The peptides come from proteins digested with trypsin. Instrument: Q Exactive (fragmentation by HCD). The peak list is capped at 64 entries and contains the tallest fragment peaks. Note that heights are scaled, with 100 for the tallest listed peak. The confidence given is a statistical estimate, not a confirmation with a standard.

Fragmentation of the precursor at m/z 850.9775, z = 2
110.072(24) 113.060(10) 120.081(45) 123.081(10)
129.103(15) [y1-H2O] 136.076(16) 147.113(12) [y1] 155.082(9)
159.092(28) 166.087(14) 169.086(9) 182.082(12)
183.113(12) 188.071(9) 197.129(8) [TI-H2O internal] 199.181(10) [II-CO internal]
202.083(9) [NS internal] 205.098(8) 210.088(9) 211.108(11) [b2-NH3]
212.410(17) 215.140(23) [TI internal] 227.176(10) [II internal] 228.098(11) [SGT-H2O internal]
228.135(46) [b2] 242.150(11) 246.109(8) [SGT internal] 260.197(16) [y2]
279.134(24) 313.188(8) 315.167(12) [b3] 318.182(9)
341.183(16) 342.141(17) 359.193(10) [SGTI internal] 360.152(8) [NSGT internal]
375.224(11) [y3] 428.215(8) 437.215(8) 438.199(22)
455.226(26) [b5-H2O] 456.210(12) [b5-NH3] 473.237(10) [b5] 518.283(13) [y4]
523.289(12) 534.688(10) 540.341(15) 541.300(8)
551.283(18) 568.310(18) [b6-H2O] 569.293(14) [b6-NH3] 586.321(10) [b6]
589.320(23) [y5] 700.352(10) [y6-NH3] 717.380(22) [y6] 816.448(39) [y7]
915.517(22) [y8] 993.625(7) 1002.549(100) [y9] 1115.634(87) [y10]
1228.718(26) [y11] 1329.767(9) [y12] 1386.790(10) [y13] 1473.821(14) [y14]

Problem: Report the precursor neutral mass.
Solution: 1699.940 Da, obtained as 2 × (m/z − 1.00728).

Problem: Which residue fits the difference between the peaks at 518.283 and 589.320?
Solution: Observed 71.037, residue mass 71.037, matched to alanine (A).

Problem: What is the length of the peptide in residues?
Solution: 16 residues.

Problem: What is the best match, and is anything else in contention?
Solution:
* LNSGTIISVVQAE[Methyl]DLK, highly likely